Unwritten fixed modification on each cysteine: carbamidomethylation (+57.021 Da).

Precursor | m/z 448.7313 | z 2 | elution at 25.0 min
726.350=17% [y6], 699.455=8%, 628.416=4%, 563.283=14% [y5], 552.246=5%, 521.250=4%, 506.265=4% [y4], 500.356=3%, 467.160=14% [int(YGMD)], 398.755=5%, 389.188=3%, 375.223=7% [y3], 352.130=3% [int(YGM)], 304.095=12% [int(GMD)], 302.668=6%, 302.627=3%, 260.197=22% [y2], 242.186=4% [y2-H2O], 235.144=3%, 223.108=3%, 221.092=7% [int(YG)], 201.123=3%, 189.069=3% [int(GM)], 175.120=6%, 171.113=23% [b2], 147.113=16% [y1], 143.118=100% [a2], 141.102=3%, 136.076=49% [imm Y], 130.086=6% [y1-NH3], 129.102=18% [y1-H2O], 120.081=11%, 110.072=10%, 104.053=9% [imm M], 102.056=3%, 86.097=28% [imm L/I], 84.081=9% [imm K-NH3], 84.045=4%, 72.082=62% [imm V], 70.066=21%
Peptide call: AVYGMDLK - high
PTMs: none; Formula: C40H65N9O12S; Calculated monoisotopic mass: 895.4473 Da; Precursor mass error: +0.8 ppm; Backbone bonds with an ion: 6 of 7; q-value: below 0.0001; Protein: Annexin (EmuJ_000244000, A0A087W210)

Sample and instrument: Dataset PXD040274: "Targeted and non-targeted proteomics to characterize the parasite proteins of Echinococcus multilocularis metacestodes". The sample comes from Echinococcus multilocularis. Sample conditions: material: metacestode vesicle tissue; method: nanoLC C18, Q Exactive, data-dependent label-free. Digestion protease: trypsin. How were the ions fragmented? By HCD.